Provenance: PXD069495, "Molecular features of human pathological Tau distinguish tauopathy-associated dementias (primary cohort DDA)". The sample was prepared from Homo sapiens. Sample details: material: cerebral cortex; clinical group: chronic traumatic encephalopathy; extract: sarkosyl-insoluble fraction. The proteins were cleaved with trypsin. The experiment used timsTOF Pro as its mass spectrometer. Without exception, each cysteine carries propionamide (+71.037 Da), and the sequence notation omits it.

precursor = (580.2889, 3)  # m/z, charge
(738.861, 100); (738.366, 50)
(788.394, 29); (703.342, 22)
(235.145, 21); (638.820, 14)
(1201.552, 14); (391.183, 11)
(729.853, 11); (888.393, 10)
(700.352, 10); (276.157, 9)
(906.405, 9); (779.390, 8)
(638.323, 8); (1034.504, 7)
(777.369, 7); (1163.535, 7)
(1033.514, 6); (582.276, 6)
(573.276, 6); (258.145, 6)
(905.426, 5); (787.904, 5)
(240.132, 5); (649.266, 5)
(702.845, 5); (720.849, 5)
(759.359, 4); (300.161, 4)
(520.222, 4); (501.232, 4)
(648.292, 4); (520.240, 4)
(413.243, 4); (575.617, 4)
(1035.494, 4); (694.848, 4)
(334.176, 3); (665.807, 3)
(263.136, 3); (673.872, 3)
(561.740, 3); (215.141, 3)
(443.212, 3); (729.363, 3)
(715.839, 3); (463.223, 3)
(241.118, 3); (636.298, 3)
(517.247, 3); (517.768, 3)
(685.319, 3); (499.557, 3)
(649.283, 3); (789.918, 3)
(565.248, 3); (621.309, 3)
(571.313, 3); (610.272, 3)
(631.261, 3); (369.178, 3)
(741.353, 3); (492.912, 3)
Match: YVAEIEKEKEEN[+0.9840]EK
Estimated probability: 0.99
Modifications: deamidation on N12; Error: +8.0 ppm; Intensity explained: 62%; Bond coverage: 12 of 13; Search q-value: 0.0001; Stretches of unproven order: E13-K14
Fragment assignments: y(12)++ (738.861); y(13)++ (788.394); y(11)++ (703.342); a(2) (235.145); y(10)++ (638.820); y(3) (391.183); y(12)-H2O++ (729.853); y(7)-H2O (888.393); y(2) (276.157); y(7) (906.405); y(13)-H2O++ (779.390); y(8) (1034.504); y(6) (777.369); y(9) (1163.535); y(9)++ (582.276); y(9)-H2O++ (573.276); y(2)-H2O (258.145); y(5) (649.266); y(6)-H2O (759.359); y(4) (520.222); int(VAEI) (413.243); b(3) (334.176); b(2) (263.136); int(AEIE) (443.212); b(4) (463.223); y(5)-H2O (631.261); y(12)+++ (492.912)